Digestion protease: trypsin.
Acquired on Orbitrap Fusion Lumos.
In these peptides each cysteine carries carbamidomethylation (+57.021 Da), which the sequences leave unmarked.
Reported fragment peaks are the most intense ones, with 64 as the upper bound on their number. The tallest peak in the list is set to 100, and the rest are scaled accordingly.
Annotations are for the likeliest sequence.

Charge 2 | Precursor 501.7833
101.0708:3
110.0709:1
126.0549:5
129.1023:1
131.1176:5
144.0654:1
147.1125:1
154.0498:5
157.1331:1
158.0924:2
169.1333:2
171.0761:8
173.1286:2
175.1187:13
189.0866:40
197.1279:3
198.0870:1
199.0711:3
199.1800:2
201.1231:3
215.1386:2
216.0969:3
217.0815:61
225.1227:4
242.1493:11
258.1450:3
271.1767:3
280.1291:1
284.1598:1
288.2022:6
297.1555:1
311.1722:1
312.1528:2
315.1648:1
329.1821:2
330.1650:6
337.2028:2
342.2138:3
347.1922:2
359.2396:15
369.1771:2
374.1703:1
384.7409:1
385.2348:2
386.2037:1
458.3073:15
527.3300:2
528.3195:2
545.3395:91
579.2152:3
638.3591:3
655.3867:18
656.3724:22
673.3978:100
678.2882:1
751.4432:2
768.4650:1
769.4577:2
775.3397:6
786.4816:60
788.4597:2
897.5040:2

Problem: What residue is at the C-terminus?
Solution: It is arginine (R).

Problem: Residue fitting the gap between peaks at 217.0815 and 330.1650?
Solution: The gap equals 113.0835 and corresponds to leucine or isoleucine (L/I), which has a residue mass of 113.0841.

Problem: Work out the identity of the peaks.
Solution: y1 (175.1187), y2 (288.2022), y3 (359.2396), y4 (458.3073), y5 (545.3395), y6 (673.3978), y6++ (337.2028), y7 (786.4816), b2 (217.0815), b3 (330.1650), y1-NH3 (158.0924), y2-NH3 (271.1767), y3-NH3 (342.2138), y5-H2O (527.3300), y6-H2O (655.3867), y6-NH3 (656.3724), y7-H2O (768.4650), y7-NH3 (769.4577), y7-H2O++ (384.7409), y7-NH3++ (385.2348), b2-H2O (199.0711), b3-H2O (312.1528), a2 (189.0866), int. QS-H2O (198.0870), int. QS (216.0969), int. IQ (242.1493), int. SVA (258.1450), int. QSV-H2O (297.1555), int. IQS-H2O (311.1722), int. QSV (315.1648), int. IQS (329.1821), int. QSVA (386.2037), Imm-Q (101.0708)

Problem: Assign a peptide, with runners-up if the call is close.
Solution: SEIQSVALR
Confidence: almost certain

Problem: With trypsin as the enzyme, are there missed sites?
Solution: No missed cleavages.